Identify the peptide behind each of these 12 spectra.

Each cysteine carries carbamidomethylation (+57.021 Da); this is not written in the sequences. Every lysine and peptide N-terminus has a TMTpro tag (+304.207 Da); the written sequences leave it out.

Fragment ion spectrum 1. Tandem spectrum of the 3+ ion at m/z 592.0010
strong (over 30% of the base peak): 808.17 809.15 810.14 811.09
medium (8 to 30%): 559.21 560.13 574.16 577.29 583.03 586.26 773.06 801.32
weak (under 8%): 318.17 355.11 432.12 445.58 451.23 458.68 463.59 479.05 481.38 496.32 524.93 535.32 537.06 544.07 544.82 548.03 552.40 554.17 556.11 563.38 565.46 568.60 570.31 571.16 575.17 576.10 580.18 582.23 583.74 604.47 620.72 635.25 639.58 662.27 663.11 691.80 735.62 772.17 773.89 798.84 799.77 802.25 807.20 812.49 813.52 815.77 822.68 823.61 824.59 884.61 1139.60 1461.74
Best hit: SSRPASASSSTK
Match probability: 90%
Modified residues: only the fixed ones | Calculated monoisotopic mass: 1772.9878 Da | Share of listed intensity explained: 10% | Cleavages seen: 7 of 11 | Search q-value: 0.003 | Source protein: Nuclear receptor coactivator 6 (NCOA6, Q14686) | Position in protein: 2038-2049 | Taxon: Homo sapiens | Residues whose order the peaks leave open: S1-R3, P4-S6
Marked peaks: {"318.17": "b3++", "524.93": "b8++", "535.32": "y2-NH3", "552.40": "y2", "559.21": "b9-H2O++", "568.60": "b9++", "586.26": "p-H2O+++", "635.25": "b3", "662.27": "b11++", "813.52": "y5", "884.61": "y6", "1139.60": "y9"}

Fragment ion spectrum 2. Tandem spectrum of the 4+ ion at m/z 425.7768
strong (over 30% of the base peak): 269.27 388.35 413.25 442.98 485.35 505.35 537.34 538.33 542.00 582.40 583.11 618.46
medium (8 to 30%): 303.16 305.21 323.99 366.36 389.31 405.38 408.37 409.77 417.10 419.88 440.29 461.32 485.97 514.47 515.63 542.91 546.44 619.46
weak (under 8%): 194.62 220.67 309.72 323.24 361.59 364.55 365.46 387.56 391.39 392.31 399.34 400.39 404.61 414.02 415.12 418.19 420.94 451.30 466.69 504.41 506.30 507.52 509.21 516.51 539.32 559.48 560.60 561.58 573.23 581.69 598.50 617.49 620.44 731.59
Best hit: SLLLKPHQR
Match probability: 99%
Modified residues: only the fixed ones | Calculated monoisotopic mass: 1699.0754 Da | Share of listed intensity explained: 52% | Cleavages seen: 7 of 8 | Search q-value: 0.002 | Source protein: Serine/threonine-protein kinase PLK1 (PLK1, P53350) | Position in protein: 87-95 | Taxon: Homo sapiens | Residues whose order the peaks leave open: Q8-R9
Marked peaks: {"269.27": "y4++", "303.16": "y2", "323.99": "y5+++", "366.36": "b4++", "392.31": "b1", "440.29": "y3", "485.35": "y5++", "505.35": "b2", "506.30": "b2 M+1", "537.34": "y4", "538.33": "y4 M+1", "542.00": "y6++", "582.40": "b5++", "598.50": "y7++", "618.46": "b3", "619.46": "b3 M+1", "731.59": "b4"}

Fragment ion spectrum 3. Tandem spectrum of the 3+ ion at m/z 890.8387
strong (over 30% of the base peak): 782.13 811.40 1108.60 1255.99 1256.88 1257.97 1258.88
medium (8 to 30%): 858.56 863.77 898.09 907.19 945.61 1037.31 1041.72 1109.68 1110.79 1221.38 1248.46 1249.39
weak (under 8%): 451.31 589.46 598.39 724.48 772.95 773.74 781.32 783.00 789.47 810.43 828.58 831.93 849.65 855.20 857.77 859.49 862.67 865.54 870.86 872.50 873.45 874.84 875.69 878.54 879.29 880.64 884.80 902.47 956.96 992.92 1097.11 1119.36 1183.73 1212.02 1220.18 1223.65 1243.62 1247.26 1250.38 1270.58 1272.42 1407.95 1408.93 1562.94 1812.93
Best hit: QRPSEIKDYSPYFK
Match probability: 99%
Modified residues: only the fixed ones | Calculated monoisotopic mass: 2669.4999 Da | Share of listed intensity explained: 37% | Cleavages seen: 9 of 13 | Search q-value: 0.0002 | Source protein: Keratin, type I cytoskeletal 16 (KRT16, P08779) | Position in protein: 156-169 | Taxon: Homo sapiens | Residues whose order the peaks leave open: Q1-R2, P3-E5, P11-Y12
Marked peaks: {"451.31": "y1", "589.46": "b2", "598.39": "y2", "724.48": "b7++", "772.95": "b8-H2O++", "782.13": "b8++", "828.58": "y8++", "858.56": "y4", "859.49": "y4 M+1", "863.77": "b9++", "898.09": "b10-H2O++", "902.47": "b5", "907.19": "b10++", "945.61": "y5", "1037.31": "b12++", "1041.72": "y12++", "1108.60": "y6", "1109.68": "y6 M+1", "1223.65": "y7", "1562.94": "b8", "1812.93": "b10"}

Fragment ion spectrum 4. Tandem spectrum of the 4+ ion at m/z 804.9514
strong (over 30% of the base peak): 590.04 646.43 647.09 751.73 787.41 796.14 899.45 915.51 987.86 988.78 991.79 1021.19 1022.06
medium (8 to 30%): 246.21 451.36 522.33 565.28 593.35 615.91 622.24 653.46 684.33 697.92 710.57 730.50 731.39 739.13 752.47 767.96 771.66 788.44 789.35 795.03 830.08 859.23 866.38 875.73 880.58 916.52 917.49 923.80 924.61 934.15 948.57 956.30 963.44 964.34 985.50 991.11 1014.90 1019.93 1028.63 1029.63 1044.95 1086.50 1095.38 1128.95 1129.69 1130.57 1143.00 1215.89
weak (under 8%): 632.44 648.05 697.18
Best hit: IAAGEKIPLSQEEITLQGHAFEAR
Match probability: 99%
Modified residues: only the fixed ones | Calculated monoisotopic mass: 3215.7800 Da | Share of listed intensity explained: 44% | Cleavages seen: 15 of 23 | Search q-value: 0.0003 | Source protein: Methylcrotonoyl-CoA carboxylase subunit alpha, mitochondrial (MCCC1, Q96RQ3) | Position in protein: 362-385 | Taxon: Homo sapiens | Residues whose order the peaks leave open: A2-K6, P8-S10, Q11-E12, A23-R24
Marked peaks: {"246.21": "y2", "522.33": "y4", "590.04": "b6++", "593.35": "y5", "646.43": "b7++", "730.50": "y6", "731.39": "y6 M+1", "787.41": "y7", "788.44": "y7 M+1", "795.03": "b10++", "875.73": "b19+++", "899.45": "b20+++", "915.51": "y8", "916.52": "y8 M+1", "923.80": "b12++", "934.15": "y23+++", "948.57": "b21+++", "963.44": "y17++", "987.86": "b13++", "1028.63": "y9", "1029.63": "y9 M+1", "1044.95": "b14++", "1095.38": "b15++", "1129.69": "y10", "1130.57": "y10 M+1", "1143.00": "b16-H2O++", "1215.89": "b17++"}

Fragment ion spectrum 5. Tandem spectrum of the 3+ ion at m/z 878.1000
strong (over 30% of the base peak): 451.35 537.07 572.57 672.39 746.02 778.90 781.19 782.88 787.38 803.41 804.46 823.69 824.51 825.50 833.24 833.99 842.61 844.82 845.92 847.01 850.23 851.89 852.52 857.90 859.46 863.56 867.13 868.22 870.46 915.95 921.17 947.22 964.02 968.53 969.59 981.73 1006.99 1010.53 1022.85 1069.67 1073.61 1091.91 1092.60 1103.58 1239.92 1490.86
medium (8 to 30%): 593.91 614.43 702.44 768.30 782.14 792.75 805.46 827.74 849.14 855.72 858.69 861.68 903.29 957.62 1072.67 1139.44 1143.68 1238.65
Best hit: MVHMPGDAPYCTPEQYK
Match probability: 99%
Modified residues: only the fixed ones | Calculated monoisotopic mass: 2631.2781 Da | Share of listed intensity explained: 28% | Cleavages seen: 11 of 16 | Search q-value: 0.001 | Source protein: Acid-sensing ion channel 1 (ASIC1, P78348) | Position in protein: 327-343 | Taxon: Homo sapiens | Residues whose order the peaks leave open: M1-H3, P9-Y10, P13-Q15
Marked peaks: {"451.35": "y1", "537.07": "b7++", "572.57": "b8++", "614.43": "y2", "672.39": "b3", "702.44": "b10++", "781.19": "y10++", "803.41": "b4", "804.46": "b4 M+1", "833.24": "b12++", "867.13": "y12++", "957.62": "b6", "968.53": "y5", "1069.67": "y6", "1072.67": "b7", "1091.91": "b16++", "1143.68": "b8"}

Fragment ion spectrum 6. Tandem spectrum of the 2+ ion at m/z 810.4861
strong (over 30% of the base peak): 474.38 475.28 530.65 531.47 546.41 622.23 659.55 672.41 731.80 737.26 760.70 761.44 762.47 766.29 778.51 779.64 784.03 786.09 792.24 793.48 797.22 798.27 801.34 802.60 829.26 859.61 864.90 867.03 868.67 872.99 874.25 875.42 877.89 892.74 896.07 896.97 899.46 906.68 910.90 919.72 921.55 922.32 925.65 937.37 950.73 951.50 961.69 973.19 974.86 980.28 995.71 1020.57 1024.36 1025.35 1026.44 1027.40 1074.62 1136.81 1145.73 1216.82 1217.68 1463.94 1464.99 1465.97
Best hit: LQLSLYM[Oxidation]K
Match probability: 90%
Modified residues: oxidation on M7 | Calculated monoisotopic mass: 1618.9613 Da | Share of listed intensity explained: 13% | Cleavages seen: 3 of 7 | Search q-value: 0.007 | Source protein: Scavenger receptor class B member 1 (SCARB1, Q8WTV0) | Position in protein: 388-395 | Taxon: Homo sapiens | Residues whose order the peaks leave open: L1-Q2, S4-L5, Y6-K8
Marked peaks: {"546.41": "b2", "659.55": "b3", "761.44": "y3", "762.47": "y3 M+1", "801.34": "p-H2O++", "859.61": "b5", "961.69": "y5", "1074.62": "y6"}

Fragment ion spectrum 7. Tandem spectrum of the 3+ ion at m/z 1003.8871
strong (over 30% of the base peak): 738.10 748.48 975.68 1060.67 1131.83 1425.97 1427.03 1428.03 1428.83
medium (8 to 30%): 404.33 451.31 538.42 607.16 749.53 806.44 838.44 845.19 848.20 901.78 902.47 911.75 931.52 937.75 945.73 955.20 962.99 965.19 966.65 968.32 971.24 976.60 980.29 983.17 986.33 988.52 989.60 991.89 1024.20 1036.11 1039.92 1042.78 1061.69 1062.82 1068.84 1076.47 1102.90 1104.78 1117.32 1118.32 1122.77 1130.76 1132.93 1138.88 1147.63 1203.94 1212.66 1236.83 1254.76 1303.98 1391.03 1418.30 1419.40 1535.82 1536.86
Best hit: VVSSEGGRPSVDLSFQPSQPLSK
Match probability: 99%
Modified residues: only the fixed ones | Calculated monoisotopic mass: 3008.6428 Da | Share of listed intensity explained: 47% | Cleavages seen: 11 of 22 | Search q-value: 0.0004 | Source protein: Tuberin (TSC2, P49815) | Position in protein: 1362-1384 | Taxon: Homo sapiens | Residues whose order the peaks leave open: V2-E5, G6-R8, P9-D12, L13-S14, S18-Q19, P20-L21
Marked peaks: {"404.33": "b1", "451.31": "y1", "538.42": "y2", "738.10": "b12++", "748.48": "y4", "749.53": "y4 M+1", "806.44": "b5", "838.44": "b14++", "902.47": "b7-H2O or b15-H2O++", "911.75": "b15++", "966.65": "b16-H2O++", "975.68": "b16++", "1024.20": "b17++", "1060.67": "y7", "1061.69": "y7 M+1", "1076.47": "b8", "1102.90": "y18++", "1122.77": "b19-H2O++", "1131.83": "b19++", "1236.83": "b21++", "1303.98": "y22++", "1535.82": "y11", "1536.86": "y11 M+1"}

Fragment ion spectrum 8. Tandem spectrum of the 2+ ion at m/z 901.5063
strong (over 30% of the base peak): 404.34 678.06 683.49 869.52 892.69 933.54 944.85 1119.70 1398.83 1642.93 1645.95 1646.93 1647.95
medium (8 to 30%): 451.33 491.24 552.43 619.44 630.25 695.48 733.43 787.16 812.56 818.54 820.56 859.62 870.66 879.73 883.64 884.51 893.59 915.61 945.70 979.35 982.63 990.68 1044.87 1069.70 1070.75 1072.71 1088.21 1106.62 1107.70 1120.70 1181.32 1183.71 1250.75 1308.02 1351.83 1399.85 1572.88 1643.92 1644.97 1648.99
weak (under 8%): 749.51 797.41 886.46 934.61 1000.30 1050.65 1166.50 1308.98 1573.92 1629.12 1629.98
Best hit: VSQNSLGEMTK
Match probability: 99%
Modified residues: only the fixed ones | Calculated monoisotopic mass: 1800.9901 Da | Share of listed intensity explained: 47% | Cleavages seen: 9 of 10 | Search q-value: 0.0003 | Source protein: Kinase D-interacting substrate of 220 kDa (KIDINS220, Q9ULH0) | Position in protein: 881-891 | Taxon: Homo sapiens | Residues whose order the peaks leave open: S2-Q3
Marked peaks: {"404.34": "b1", "451.33": "y1", "552.43": "y2", "619.44": "b3", "683.49": "y3", "733.43": "b4", "812.56": "y4", "820.56": "b5", "869.52": "y5", "870.66": "y5 M+1", "892.69": "p-H2O++", "915.61": "b6-H2O", "933.54": "b6", "934.61": "b6 M+1", "982.63": "y6", "990.68": "b7", "1069.70": "y7", "1070.75": "y7 M+1", "1119.70": "b8", "1120.70": "b8 M+1", "1183.71": "y8", "1250.75": "b9", "1351.83": "b10", "1398.83": "y10", "1399.85": "y10 M+1"}

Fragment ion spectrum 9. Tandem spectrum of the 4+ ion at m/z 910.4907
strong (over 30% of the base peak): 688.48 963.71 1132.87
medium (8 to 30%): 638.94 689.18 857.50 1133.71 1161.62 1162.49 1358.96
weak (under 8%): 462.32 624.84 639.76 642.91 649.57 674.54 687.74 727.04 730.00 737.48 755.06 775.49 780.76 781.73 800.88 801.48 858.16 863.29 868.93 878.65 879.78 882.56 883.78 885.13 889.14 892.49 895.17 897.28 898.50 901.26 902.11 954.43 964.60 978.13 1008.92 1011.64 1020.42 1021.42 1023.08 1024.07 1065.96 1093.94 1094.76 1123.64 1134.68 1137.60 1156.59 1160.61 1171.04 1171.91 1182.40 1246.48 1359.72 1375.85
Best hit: KWPQGAVPQLPPSAPATSEMTTTPERPR
Match probability: 90%
Modified residues: only the fixed ones | Calculated monoisotopic mass: 3637.9536 Da | Share of listed intensity explained: 41% | Cleavages seen: 4 of 27 | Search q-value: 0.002 | Source protein: Multifunctional protein CAD (CAD, P27708) | Position in protein: 1811-1838 | Taxon: Homo sapiens | Residues whose order the peaks leave open: K1-W2, P3-A6, P8-L10, P11-R28
Marked peaks: {"638.94": "b6++", "688.48": "b7++", "857.50": "b10++ or y16-H2O++", "963.71": "y18++", "1132.87": "y21++", "1358.96": "y26++", "1375.85": "b7"}

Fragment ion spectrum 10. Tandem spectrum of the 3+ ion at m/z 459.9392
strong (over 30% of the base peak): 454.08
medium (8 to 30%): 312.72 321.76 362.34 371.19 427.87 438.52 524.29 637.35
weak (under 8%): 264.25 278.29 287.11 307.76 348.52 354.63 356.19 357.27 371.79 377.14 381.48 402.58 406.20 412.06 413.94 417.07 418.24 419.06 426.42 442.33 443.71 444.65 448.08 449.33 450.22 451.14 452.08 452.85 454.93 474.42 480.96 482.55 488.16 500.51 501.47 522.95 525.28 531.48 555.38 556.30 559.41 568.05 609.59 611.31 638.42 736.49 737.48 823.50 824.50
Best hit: LHSVLFMAR
Match probability: 95%
Modified residues: only the fixed ones | Calculated monoisotopic mass: 1376.7923 Da | Share of listed intensity explained: 72% | Cleavages seen: 6 of 8 | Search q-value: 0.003 | Source protein: Conserved oligomeric Golgi complex subunit 1 (COG1, Q8WTW3) | Position in protein: 608-616 | Taxon: Homo sapiens | Residues whose order the peaks leave open: M7-R9
Marked peaks: {"278.29": "b2++", "312.72": "b3-H2O++", "321.76": "b3++", "362.34": "b4-H2O++", "371.19": "b4++", "377.14": "y3", "418.24": "b1", "419.06": "b1 M+1", "427.87": "b5++", "454.08": "p-H2O+++", "524.29": "y4", "525.28": "y4 M+1", "555.38": "b2", "556.30": "b2 M+1", "637.35": "y5", "638.42": "y5 M+1", "736.49": "y6", "737.48": "y6 M+1", "823.50": "y7", "824.50": "y7 M+1"}

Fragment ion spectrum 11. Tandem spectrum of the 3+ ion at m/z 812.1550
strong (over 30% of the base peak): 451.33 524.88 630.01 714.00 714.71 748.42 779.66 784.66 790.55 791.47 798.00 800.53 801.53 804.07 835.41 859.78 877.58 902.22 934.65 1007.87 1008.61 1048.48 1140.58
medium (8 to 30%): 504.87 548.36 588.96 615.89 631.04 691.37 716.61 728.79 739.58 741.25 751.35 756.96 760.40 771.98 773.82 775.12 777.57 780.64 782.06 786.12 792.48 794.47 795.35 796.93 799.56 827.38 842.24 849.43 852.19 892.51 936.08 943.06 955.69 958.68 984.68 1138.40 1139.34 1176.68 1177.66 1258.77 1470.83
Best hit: DKPVPLPAPEMTVK
Match probability: 99%
Modified residues: only the fixed ones | Calculated monoisotopic mass: 2433.4487 Da | Share of listed intensity explained: 27% | Cleavages seen: 8 of 13 | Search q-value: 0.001 | Source protein: Bromodomain-containing protein 8 (BRD8, Q9H0E9) | Position in protein: 468-481 | Taxon: Homo sapiens | Residues whose order the peaks leave open: K2-V4, P5-L6, P7-A8, P9-E10
Marked peaks: {"451.33": "y1", "504.87": "y6++", "524.88": "b4++", "588.96": "y8++", "630.01": "b6++", "714.00": "b8++", "827.38": "b10++", "892.51": "b11++", "943.06": "b12++", "1007.87": "y13++", "1008.61": "y6", "1048.48": "b4", "1176.68": "y8", "1177.66": "y8 M+1", "1258.77": "b6"}

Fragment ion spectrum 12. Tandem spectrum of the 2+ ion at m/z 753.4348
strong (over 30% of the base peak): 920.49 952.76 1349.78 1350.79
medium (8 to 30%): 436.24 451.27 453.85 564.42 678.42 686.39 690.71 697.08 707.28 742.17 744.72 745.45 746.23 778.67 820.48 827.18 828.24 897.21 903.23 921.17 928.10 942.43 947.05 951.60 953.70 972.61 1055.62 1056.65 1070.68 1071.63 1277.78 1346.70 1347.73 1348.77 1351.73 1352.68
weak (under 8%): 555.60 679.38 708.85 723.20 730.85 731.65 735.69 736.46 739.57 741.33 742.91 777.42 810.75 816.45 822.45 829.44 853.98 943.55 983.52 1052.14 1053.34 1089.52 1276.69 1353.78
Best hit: MSYAANLK
Match probability: 90%
Modified residues: only the fixed ones | Calculated monoisotopic mass: 1504.8569 Da | Share of listed intensity explained: 16% | Cleavages seen: 6 of 7 | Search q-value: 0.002 | Source protein: E3 ubiquitin-protein ligase UBR5 (UBR5, O95071) | Position in protein: 2102-2109 | Taxon: Homo sapiens | Residues whose order the peaks leave open: none
Marked peaks: {"436.24": "b1", "451.27": "y1", "564.42": "y2", "678.42": "y3", "679.38": "y3 M+1", "686.39": "b3", "820.48": "y5", "942.43": "b6", "943.55": "b6 M+1", "983.52": "y6", "1055.62": "b7", "1056.65": "b7 M+1", "1070.68": "y7", "1071.63": "y7 M+1"}

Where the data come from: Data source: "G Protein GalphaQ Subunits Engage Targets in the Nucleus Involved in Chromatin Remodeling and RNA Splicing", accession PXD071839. Source organism: Homo sapiens. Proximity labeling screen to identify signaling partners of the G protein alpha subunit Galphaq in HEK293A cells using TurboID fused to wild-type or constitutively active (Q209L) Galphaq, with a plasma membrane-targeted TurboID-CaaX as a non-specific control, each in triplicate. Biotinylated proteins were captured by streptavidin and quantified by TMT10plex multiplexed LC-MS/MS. Recorded for this sample: strain: HEK293A; material: cells; extract: streptavidin pulldown of biotinylated proteins; multiplexed conditions: Galphaq(Q209L)-TurboID, Galphaq(wild type)-TurboID, TurboID-CaaX control. The protease here was trypsin. The mass spectrometer used was Orbitrap Fusion, with CID as the fragmentation method. Fragment m/z values are accurate only to about 0.5.